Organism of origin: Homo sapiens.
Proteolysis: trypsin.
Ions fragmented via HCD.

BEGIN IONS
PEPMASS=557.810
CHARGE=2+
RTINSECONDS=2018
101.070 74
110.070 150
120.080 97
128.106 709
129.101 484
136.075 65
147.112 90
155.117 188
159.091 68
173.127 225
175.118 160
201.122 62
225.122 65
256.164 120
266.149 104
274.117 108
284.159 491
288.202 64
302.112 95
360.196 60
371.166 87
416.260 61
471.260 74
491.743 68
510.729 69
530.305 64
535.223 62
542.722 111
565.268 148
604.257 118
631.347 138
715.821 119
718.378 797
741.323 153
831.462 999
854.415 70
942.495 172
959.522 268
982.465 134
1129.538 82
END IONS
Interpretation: (ac)-LQISTNLQR
Confidence: 99%
Molecular formula: C47H83N15O16; Explained intensity: 62%; Organism: Homo sapiens; Measured neutral mass: 1113.605 Da; Order not shown by the fragments: L7-Q8
Fragment annotation:
ion	m/z
Imm-Q	101.070
a1	128.106
IS-CO internal	173.127
y1	175.118
IS internal	201.122
a2	256.164
b2-H2O	266.149
b2	284.159
y3	416.260
y8-H2O++	471.260
y4	530.305
y5	631.347
y6	718.378
y7	831.462
y8-NH3	942.495
y8	959.522